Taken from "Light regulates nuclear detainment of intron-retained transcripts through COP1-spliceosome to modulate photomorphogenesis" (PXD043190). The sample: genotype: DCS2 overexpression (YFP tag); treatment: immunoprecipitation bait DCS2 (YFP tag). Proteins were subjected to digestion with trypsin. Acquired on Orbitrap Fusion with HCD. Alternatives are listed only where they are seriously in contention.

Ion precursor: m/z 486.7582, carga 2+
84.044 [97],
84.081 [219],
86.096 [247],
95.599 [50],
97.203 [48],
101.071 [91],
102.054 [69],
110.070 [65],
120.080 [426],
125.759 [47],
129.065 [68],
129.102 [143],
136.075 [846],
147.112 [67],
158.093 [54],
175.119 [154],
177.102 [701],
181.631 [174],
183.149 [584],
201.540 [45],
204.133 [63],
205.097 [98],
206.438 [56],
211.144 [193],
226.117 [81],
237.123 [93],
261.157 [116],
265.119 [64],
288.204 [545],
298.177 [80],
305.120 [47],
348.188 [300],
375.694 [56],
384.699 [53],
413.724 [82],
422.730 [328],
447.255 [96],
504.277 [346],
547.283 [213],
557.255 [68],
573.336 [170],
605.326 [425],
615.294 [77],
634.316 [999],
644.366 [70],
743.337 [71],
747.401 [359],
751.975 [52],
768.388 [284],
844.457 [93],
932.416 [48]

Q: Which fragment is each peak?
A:
mz,ion
175.119,y1 +R
288.204,y2 +L
547.283,y5 +GSD
634.316,y6 +S
747.401,y7 +L
844.457,y8 +P
422.730,y8(2+)
129.065,b2 +GA
226.117,b3 +P
158.093,y1-17
413.724,y8-18(2+)
101.071,a2
298.177,PLS internal
557.255,PLSGSD internal
86.096,L/I immonium

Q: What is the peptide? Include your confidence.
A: GAPLSGSDLR [very likely]; QPISSPTSR [long shot]
The fragments do not clearly separate these candidates.

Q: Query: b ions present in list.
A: b2 and b3.

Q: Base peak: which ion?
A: The m/z 634.316 peak is y6, meaning the last 6 residues (SGSDLR), charge 1+.

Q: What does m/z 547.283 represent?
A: m/z 547.283: y5, the last 5 residues (GSDLR), charge 1+.